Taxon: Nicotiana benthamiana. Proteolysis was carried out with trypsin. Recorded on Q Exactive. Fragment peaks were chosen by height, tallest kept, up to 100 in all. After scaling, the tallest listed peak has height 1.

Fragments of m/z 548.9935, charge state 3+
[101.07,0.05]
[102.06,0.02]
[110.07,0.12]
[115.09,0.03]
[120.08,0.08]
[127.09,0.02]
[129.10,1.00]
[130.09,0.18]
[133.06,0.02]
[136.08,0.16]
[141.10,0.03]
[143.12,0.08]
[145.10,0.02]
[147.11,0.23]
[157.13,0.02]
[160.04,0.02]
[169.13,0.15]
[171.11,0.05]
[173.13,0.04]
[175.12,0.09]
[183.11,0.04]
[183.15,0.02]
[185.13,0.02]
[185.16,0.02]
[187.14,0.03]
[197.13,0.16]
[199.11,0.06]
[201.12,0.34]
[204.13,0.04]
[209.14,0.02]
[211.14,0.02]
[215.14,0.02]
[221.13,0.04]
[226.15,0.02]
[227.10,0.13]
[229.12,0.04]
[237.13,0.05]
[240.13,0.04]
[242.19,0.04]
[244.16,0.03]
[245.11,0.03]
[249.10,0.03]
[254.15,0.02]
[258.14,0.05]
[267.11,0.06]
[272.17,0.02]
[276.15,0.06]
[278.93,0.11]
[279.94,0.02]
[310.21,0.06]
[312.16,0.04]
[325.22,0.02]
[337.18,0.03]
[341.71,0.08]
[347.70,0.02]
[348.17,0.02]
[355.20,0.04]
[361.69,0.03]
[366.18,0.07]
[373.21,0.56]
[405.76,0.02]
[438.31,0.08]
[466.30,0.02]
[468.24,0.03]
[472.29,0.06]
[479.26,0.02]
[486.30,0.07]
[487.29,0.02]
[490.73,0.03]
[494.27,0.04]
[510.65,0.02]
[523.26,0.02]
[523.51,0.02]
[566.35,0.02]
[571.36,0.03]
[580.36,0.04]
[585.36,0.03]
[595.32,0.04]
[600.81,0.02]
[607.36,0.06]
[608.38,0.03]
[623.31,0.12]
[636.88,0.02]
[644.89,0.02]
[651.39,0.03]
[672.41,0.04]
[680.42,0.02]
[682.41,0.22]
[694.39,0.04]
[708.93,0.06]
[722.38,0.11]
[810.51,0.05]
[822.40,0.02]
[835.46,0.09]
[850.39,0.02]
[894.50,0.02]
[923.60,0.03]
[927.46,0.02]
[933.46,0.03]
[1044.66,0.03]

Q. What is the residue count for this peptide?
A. Residue count: 14.

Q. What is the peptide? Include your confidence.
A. DLKEHVIKPVIPEK [99%]

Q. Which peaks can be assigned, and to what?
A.
imm(E)	102.06
imm(H)	110.07
y1-H2O	129.10
y1-NH3	130.09
y1	147.11
internal PV-CO	169.13
internal IP-CO	183.15
internal PV	197.13
internal PE-CO	199.11
a2	201.12
internal HV-CO	209.14
internal IP	211.14
internal KP	226.15
internal PE	227.10
b2	229.12
internal HV	237.13
internal LK	242.19
y2-H2O	258.14
internal EH	267.11
y2	276.15
internal PVI	310.21
b5^2	312.16
internal KPV	325.22
y6^2	341.71
internal EHV-H2O	348.17
y3-H2O	355.20
b6^2	361.69
internal EHV	366.18
y3	373.21
y7^2	405.76
internal VIKP	438.31
b4-H2O	468.24
internal EHVI	479.26
internal KEHV	494.27
y13^3	510.65
y10-H2O^2	571.36
y10^2	580.36
y5	585.36
a5	595.32
b5	623.31
b11^2	636.88
y11^2	644.89
y6	682.41
a6	694.39
y12^2	708.93
b6	722.38
y7	810.51
b7	835.46
y8	923.60